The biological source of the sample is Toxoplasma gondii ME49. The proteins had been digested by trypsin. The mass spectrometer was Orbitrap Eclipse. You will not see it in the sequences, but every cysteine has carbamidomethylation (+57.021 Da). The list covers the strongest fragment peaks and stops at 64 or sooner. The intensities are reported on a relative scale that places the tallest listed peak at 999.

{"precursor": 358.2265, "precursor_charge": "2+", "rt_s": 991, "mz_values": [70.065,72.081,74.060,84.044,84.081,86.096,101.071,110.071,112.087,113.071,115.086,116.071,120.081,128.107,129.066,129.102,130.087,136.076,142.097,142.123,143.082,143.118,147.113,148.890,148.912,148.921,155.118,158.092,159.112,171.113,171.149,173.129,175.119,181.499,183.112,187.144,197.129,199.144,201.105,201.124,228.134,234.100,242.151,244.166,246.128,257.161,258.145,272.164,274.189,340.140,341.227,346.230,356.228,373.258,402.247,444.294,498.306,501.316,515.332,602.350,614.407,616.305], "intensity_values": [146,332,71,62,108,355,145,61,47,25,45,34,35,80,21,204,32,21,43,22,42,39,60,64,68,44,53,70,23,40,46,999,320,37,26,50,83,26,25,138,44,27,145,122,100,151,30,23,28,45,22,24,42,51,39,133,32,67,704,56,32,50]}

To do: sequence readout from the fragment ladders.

The precursor is at m/z 358.2265, its charge is 2+, and its neutral mass is 714.438 Da.

The y series goes from the C-terminus, and its starting value is water plus a proton (19.018):
y1 175.119: +156.101 = R
y2 274.189: +99.070 = V
y3 373.258: +99.069 = V
y4 444.294: +71.036 = A
y5 515.332: +71.038 = A
y6 614.407: +99.075 = V
From the end of the y ladder to the whole peptide (MH+): 101.04 = T

Stepping through the b ions from the N-terminus, beginning from a proton (1.007):
b2 201.124: +200.117 = a gap that could be L/I + S, or T + V
b3 272.164: +71.040 = A

The assignment is TVAAVVR, and calculation gives its mass as 714.439 Da.

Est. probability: 0.99
Peaks accounted for:
m/z 72.081: imm V
m/z 74.060: a1
m/z 112.087: imm R-17
m/z 115.086: int AA-28
m/z 143.082: int AA
m/z 143.118: int VA-28
m/z 158.092: y1-17
m/z 171.113: int VA
m/z 171.149: int VV-28
m/z 173.129: a2
m/z 175.119: y1
m/z 183.112: b2-18
m/z 199.144: int VV
m/z 201.124: b2
m/z 242.151: int VAA
m/z 244.166: a3
m/z 257.161: y2-17
m/z 272.164: b3
m/z 274.189: y2
m/z 356.228: y3-17
m/z 373.258: y3
m/z 444.294: y4
m/z 498.306: y5-17
m/z 515.332: y5
m/z 614.407: y6